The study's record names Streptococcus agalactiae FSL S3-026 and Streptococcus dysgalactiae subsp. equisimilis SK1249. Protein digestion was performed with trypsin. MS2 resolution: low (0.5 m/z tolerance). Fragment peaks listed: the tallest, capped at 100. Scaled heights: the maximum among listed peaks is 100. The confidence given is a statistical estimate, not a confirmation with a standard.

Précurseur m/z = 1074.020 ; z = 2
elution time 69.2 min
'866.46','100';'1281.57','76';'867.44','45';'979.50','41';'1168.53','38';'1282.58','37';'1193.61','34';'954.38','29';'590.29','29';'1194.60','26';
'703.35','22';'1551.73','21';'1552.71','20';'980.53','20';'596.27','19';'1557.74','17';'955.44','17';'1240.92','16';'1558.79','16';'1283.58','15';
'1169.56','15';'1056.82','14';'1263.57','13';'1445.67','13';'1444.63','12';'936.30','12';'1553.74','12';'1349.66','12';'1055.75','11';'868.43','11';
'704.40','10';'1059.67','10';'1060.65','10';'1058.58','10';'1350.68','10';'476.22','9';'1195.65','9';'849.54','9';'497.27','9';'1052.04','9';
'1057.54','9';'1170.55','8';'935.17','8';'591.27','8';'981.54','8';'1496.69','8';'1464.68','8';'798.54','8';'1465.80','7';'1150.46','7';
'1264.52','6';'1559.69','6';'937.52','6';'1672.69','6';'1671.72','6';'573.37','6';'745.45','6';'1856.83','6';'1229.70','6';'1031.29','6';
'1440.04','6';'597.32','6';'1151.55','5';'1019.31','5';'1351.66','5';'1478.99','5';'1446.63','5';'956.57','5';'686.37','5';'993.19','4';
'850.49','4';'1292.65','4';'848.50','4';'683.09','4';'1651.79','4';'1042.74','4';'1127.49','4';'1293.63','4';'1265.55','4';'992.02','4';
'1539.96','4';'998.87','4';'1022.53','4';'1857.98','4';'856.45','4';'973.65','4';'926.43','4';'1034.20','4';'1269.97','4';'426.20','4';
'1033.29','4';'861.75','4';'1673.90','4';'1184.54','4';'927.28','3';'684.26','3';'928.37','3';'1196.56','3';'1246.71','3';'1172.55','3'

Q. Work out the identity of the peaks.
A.
b3	426.20
y5	476.22
b4	497.27
y6	590.29
y6 M+1	591.27
b5	596.27
y7-17	686.37
y7	703.35
y7 M+1	704.40
y8-18	848.50
y8	866.46
y8 M+1	867.44
a9	926.43
y18^2	935.17
b9-18	936.30
b9	954.38
b9 M+1	955.44
y9	979.50
y9 M+1	980.53
b11-18	1150.46
b11-18 M+1	1151.55
b11	1168.53
b11 M+1	1169.56
y11	1193.61
y11 M+1	1194.60
b12-18	1263.57
b12-18 M+1	1264.52
b12	1281.57
b12 M+1	1282.58
y12	1292.65
y12 M+1	1293.63
y13	1349.66
y13 M+1	1350.68
b13	1444.63
b13 M+1	1445.67
y14	1464.68
y14 M+1	1465.80
y15	1551.73
y15 M+1	1552.71
b14	1557.74
b14 M+1	1558.79
b15	1671.72
b15 M+1	1672.69
b17	1856.83
b17 M+1	1857.98

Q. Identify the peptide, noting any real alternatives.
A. DYFAVSDGVDVIYLNGQSGK, 99%

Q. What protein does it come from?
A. Manganese ABC transporter substrate-binding protein (AX245_07420, A0A0H1ISD3, Streptococcus agalactiae), residues 114 to 133; the same sequence is also encoded elsewhere (other genes: 1).

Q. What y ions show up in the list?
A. y5, y6, y7, y8, y9, y11, y12, y13, y14, y15 and y18.

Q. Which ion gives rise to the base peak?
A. The peak at m/z 866.46 is y8: the last 8 residues (YLNGQSGK), charge 1+.